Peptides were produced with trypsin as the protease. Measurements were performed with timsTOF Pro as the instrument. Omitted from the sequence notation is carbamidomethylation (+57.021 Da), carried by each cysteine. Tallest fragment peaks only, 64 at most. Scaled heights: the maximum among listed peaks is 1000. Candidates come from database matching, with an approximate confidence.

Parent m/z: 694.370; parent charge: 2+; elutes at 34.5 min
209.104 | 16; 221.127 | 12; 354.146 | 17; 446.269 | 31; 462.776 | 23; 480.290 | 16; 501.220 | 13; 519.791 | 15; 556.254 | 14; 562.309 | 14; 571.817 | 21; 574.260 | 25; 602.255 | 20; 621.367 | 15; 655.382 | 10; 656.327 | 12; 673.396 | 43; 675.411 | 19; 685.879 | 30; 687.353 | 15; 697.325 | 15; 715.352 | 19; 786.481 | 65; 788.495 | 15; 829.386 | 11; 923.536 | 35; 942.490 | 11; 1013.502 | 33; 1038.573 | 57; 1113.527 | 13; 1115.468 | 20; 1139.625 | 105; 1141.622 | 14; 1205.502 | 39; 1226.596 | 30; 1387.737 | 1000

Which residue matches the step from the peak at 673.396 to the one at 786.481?
A gap of 113.085 fits leucine or isoleucine (L/I), residue mass 113.084.

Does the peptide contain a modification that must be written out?
No, none.

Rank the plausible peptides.
TFTDHINIASIR - 99%

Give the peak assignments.
221.127 a2
446.269 y4
519.791 y9^2
574.260 a5
602.255 b5
655.382 y6-H2O
673.396 y6
697.325 b6-H2O
715.352 b6
786.481 y7
829.386 b7
923.536 y8
1013.502 b9
1038.573 y9
1139.625 y10
1387.737 precursor

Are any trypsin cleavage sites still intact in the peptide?
No, none.

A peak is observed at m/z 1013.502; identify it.
mz=1013.502; ion=b9; description=the first 9 residues (TFTDHINIA), charge 1+

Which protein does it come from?
TonB-linked outer membrane protein, SusC/RagA family (SAMN05444388_102201, A0A1M5IPM4), residues 1055 to 1066.

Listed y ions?
y4, y6, y7, y8, y9 and y10.